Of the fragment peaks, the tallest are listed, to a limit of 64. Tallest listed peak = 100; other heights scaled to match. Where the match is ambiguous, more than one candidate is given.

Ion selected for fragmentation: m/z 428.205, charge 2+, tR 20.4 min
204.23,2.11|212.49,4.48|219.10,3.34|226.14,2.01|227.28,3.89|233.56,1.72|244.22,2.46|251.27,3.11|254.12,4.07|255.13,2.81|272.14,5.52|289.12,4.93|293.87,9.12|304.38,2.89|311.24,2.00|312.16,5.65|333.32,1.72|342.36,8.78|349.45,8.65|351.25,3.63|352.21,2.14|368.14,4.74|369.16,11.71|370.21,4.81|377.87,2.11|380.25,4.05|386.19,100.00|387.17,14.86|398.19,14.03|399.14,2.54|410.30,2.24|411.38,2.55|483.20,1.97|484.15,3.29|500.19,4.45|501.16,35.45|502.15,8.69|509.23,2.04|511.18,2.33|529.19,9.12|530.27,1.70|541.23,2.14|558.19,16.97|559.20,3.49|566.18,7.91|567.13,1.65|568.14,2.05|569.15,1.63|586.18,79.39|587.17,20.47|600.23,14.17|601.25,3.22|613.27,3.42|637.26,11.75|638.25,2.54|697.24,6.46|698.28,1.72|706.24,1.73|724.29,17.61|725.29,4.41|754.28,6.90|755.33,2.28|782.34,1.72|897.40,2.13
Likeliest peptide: MSAGGTGFK
Chance of being right: 0.99
Could also be: -
PTMs: none
Intensity explained: 35%
Bond coverage: 6 of 8
From protein: Argininosuccinate lyase (argH, O34858)
Location: 435-443
Measured neutral mass: 854.395 Da
Interpreted peaks: b5-H2O (386.19), y8 (724.29), b5-H2O iso1 (387.17), y7 (637.26), y2 (293.87), y6 (566.18), b3-H2O (272.14), y8 iso1 (725.29), y3 (351.25), b2 (219.10), y7 iso1 (638.25), y5 (509.23), y6 iso1 (567.13)

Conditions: The sample was sourced from Bacillus subtilis subsp. subtilis NCIB 3610 = ATCC 6051 = DSM 10. Sample details: strain: NCIB 3610; material: pellicle biofilm cells; time: 32 h. Peptides were generated by digestion with trypsin. The fragmentation method was HCD. Fragment tolerance: 0.5 m/z.